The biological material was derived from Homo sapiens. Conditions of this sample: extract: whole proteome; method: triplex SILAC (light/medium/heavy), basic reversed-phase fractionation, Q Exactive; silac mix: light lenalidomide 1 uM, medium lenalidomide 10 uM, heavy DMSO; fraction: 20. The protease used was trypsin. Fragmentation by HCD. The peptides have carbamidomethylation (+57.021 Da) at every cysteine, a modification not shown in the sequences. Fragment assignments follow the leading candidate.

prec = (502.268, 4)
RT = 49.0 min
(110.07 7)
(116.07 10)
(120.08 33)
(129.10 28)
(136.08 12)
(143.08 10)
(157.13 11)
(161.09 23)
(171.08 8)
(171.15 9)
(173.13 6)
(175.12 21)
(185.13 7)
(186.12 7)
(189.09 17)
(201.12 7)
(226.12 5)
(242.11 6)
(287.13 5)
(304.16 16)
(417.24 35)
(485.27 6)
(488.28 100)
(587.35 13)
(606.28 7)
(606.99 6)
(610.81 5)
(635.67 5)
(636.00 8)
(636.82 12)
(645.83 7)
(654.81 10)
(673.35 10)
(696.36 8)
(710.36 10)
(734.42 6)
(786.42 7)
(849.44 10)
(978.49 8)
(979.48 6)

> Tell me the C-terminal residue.
It is arginine (R).

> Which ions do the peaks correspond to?
175.12 -> y1 +R, 304.16 -> y2 +E, 417.24 -> y3 +L, 488.28 -> y4 +A, 587.35 -> y5 +V, 734.42 -> y6 +F, 849.44 -> y7 +D, 978.49 -> y8 +E, 610.81 -> y10 2+ +NK, 635.67 -> y17 3+, 189.09 -> b2 +TS, 673.35 -> b7, 636.82 -> b12 2+, 710.36 -> b13 2+ +F, 287.13 -> y2-NH3, 171.08 -> b2-H2O, 242.11 -> b3-H2O, 161.09 -> a2, 157.13 -> int AL-CO, 185.13 -> int AL, 186.12 -> int GK, 485.27 -> int INKE, 120.08 -> immonium F, 636.00 -> y17 3+ M+1

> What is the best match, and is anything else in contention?
1. TSAGKEVINKEDFVALER	99%

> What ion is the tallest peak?
Peak m/z 488.28 -> y4: the last 4 residues (ALER), charge 1+.